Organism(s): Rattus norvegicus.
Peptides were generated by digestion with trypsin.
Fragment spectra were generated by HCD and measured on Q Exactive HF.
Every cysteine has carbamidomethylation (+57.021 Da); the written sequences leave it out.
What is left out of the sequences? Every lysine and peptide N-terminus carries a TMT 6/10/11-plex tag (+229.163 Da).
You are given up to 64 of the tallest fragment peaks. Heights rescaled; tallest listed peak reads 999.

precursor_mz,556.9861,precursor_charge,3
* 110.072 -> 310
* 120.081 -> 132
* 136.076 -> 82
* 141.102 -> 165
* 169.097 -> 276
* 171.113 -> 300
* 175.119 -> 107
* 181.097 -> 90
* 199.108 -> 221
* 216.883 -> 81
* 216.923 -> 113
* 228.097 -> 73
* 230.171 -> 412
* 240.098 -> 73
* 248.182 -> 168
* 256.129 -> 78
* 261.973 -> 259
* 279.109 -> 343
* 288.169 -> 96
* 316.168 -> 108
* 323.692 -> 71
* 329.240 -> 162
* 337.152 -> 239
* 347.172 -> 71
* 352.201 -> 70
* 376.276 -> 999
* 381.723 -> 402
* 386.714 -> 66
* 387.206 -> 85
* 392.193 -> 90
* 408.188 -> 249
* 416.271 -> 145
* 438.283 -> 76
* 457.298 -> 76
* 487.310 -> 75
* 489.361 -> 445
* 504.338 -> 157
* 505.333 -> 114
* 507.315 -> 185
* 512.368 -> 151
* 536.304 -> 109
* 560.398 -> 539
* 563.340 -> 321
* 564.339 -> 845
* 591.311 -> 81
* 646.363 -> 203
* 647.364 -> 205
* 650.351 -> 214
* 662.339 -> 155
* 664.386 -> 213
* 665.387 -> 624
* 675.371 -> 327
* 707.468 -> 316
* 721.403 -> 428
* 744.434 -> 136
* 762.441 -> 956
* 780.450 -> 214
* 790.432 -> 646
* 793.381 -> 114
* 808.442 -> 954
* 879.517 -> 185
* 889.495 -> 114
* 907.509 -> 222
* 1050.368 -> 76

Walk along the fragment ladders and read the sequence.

For precursor m/z 556.9861 and charge 3+: neutral mass 1667.936 Da.

Here is the y series, read from the C-terminus and starting from water plus a proton (19.018):
y1 376.276: +357.258 = K(+229.16)
y2 507.315: +131.039 = M
y3 564.339: +57.024 = G
y4 665.387: +101.048 = T
y5 762.441: +97.054 = P
MH+ - last y ion: 906.50 = a gap (residues unknown)

Stepping through the b ions from the N-terminus, beginning from a proton (1.007):
b1 329.240: +328.233 = V with the terminal +229.16
b2 416.271: +87.031 = S
b3 563.340: +147.069 = F
b4 664.386: +101.046 = T
b5 721.403: +57.017 = G
b6 808.442: +87.039 = S
b7 907.509: +99.067 = V

The spectrum matches VSFTGSVPTGMK, whose calculated mass is 1667.932 Da.

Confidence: 0.99
Labelled peaks: 376.28 (y1); 762.44 (y5); 808.44 (b6); 564.34 (y3); 790.43 (b6-H2O); 665.39 (y4); 721.40 (b5); 230.17 (whole tag); 381.72 (y5++); 563.34 (b3); 171.11 (PT-CO internal); 907.51 (b7); 199.11 (PT internal); 780.45 (a6); 664.39 (b4); 507.32 (y2); 879.52 (a7); 329.24 (b1); 662.34 (y11-NH3++); 416.27 (b2); 744.43 (y5-H2O); 120.08 (imm. F); 889.50 (b7-H2O); 181.10 (PT-H2O internal); 256.13 (PTG internal)